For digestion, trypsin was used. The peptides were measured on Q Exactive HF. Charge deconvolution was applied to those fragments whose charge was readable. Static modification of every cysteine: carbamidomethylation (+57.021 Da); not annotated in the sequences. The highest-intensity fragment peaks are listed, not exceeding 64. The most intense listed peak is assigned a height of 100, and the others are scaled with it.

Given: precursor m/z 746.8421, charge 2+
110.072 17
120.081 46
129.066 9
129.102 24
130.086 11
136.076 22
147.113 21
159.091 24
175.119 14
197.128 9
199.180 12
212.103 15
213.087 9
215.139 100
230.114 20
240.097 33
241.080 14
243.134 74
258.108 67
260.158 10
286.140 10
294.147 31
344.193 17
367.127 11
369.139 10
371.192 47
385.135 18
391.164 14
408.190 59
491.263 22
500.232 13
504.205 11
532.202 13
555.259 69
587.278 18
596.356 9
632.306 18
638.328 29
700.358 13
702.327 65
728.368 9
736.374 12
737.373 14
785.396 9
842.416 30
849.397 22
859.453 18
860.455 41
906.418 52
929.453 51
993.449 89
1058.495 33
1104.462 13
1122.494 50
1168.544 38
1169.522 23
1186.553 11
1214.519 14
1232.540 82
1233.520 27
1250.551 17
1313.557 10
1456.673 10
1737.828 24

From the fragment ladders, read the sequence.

At charge 2+, a precursor m/z of 746.8421 gives a neutral mass of 1491.670 Da.

y ions, from the C-terminus, starting at water plus a proton (19.018):
y1 147.113: +128.095 = K
y2 294.147: +147.034 = M(+15.99)
y3 408.190: +114.043 = N
y4 555.259: +147.069 = F
y5 702.327: +147.068 = F
y6 849.397: +147.070 = F
y7 906.418: +57.021 = G
y8 993.449: +87.031 = S
y9 1122.494: +129.045 = E
y10 1250.551: +128.057 = Q
Last y ion to whole peptide (MH+): 242.13 = a gap that fits E + L/I, or K + N (order open)

Stepping through the b ions from the N-terminus, beginning from a proton (1.007):
b2 243.134: +242.127 = a gap that fits E + L/I, or K + N (order open)
b3 371.192: +128.058 = Q
b4 500.232: +129.040 = E

Combined: <gap 242.127>QESGFFFNM[Oxidation]K. These steps give only the mass of each gap.

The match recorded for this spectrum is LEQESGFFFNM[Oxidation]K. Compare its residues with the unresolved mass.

242.127: LE, 242.127 by calculation
Peptide mass: 1491.670 Da (calculated).

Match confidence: almost certain, 99%
Assigned peaks:
ion	m/z
y1	147.113
y2	294.147
y3	408.190
y4	555.259
y5	702.327
y6	849.397
y7	906.418
y8	993.449
y9	1122.494
y10	1250.551
b2	243.134
b3	371.192
b4	500.232
y1-H2O	129.102
y1-NH3	130.086
y3-CH4SO	344.193
y3-NH3	391.164
y4-CH4SO	491.263
y5-CH4SO	638.328
y6-CH4SO	785.396
y7-CH4SO	842.416
y8-CH4SO	929.453
y9-CH4SO	1058.495
y10-CH4SO	1186.553
y10-H2O	1232.540
y10-NH3	1233.520
a2	215.139
internal-EQ-CO	230.114
internal-EQ-H2O	240.097
internal-EQ	258.108
F immonium	120.081